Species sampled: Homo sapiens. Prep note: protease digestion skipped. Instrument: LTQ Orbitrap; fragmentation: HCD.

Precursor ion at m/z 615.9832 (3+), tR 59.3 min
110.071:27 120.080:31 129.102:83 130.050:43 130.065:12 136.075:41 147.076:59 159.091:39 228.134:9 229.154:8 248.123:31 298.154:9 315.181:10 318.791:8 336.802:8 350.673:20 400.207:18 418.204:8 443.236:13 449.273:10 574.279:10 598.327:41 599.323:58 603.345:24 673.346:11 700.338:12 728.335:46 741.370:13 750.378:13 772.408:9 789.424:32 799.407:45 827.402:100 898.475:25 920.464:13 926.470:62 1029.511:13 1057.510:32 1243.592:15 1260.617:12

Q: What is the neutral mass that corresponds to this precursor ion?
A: The value is 1844.928 Da, the product of (m/z − 1.00728) and 3.

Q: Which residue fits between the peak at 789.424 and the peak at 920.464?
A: A residue mass of 131.040, that of methionine (M), matches the observed gap of 131.040.

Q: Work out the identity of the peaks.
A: 147.076 y1 +Q, 248.123 y2 +T, 603.345 y5 +KQV, 789.424 y6 +W, 920.464 y7 +M, 418.204 b4, 728.335 b6 +FY, 827.402 b7 +V, 926.470 b8 +V, 1057.510 b9 +M, 1243.592 b10 +W, 750.378 b12^2 +KQ, 130.050 y1-NH3, 741.370 b12-H2O^2, 700.338 a6, 799.407 a7, 898.475 a8, 1029.511 a9, 228.134 QV internal, 315.181 WK internal, 443.236 WKQ internal, 574.279 MWKQ internal, 120.080 imm(F), 136.075 imm(Y), 159.091 imm(W)

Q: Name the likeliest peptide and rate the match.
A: SSSRFYVVMWKQVTQ
Chance of being right: 0.99
Lower-ranked matches: none found